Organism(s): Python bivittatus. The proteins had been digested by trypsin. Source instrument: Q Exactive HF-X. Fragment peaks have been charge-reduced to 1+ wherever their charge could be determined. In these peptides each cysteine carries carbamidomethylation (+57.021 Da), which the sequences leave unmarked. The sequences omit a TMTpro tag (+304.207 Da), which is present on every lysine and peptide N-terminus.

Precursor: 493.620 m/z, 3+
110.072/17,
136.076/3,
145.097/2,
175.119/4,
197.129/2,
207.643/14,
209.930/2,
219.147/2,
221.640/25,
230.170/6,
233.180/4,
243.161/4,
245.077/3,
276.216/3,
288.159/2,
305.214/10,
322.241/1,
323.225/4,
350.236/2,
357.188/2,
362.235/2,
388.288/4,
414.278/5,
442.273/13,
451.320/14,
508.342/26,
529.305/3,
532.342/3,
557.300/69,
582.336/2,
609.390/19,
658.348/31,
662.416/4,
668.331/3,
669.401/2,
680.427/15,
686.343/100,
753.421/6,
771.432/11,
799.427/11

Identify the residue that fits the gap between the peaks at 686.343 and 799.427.
The interval measures 113.084 and matches leucine or isoleucine (L/I), residue mass 113.084.

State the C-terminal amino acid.
Lysine (K).

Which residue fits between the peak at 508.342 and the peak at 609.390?
Observed 101.048, residue mass 101.048, matched to threonine (T).

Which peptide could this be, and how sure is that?
1) HDEIATGK (0.99)

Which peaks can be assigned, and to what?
{"b3": 686.34, "b2": 557.30, "a3": 658.35, "y2": 508.34, "b1²⁺": 221.64, "y3": 609.39, "Imm-H": 110.07, "y4": 680.43, "y1": 451.32, "b1": 442.27, "b4": 799.43, "a4": 771.43, "cleaved tag": 305.21, "a1": 414.28, "y4-H2O": 662.42, "internal DE": 245.08, "a2": 529.31, "b3-H2O": 668.33}

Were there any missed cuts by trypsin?
None.

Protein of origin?
Astrocytic phosphoprotein PEA-15 (PEA15, A0A9F5JC97), residues 62 to 69.

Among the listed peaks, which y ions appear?
y1, y2, y3 and y4.